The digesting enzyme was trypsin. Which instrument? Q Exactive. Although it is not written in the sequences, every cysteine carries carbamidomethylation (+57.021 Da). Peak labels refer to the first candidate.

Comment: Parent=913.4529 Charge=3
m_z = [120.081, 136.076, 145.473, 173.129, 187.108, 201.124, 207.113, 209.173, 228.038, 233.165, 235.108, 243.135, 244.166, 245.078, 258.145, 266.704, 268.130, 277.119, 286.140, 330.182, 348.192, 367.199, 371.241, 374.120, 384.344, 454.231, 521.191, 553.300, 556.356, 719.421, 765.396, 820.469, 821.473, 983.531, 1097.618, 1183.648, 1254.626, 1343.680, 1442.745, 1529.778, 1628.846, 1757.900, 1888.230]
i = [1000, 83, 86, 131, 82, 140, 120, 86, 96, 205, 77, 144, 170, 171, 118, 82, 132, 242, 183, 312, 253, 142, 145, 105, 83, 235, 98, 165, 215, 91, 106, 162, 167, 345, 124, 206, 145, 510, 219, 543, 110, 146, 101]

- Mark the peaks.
  120.081 -> imm F; 136.076 -> imm Y; 173.129 -> a2; 187.108 -> internal VS; 201.124 -> b2; 207.113 -> internal SF-CO; 235.108 -> internal SF; 243.135 -> internal LE; 245.078 -> internal ED; 277.119 -> internal EF; 330.182 -> b3-H2O; 348.192 -> b3; 371.241 -> y3; 374.120 -> internal EDE; 521.191 -> internal EDEF; 556.356 -> y5; 719.421 -> y6; 765.396 -> y13^2+; 820.469 -> y7; 821.473 -> y7 13C; 983.531 -> y8; 1183.648 -> y10; 1343.680 -> y11; 1442.745 -> y12; 1529.778 -> y13; 1628.846 -> y14; 1757.900 -> y15

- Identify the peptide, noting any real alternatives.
  1. ISFLEDEFEVSVCSLYTYGKPVR 0.99

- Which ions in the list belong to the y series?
  y3, y5, y6, y7, y8, y10, y11, y12, y13, y14 and y15.

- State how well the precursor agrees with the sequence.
  The calculated m/z comes out at 913.4509, for an error of +2.2 ppm.

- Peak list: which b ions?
  b2 and b3.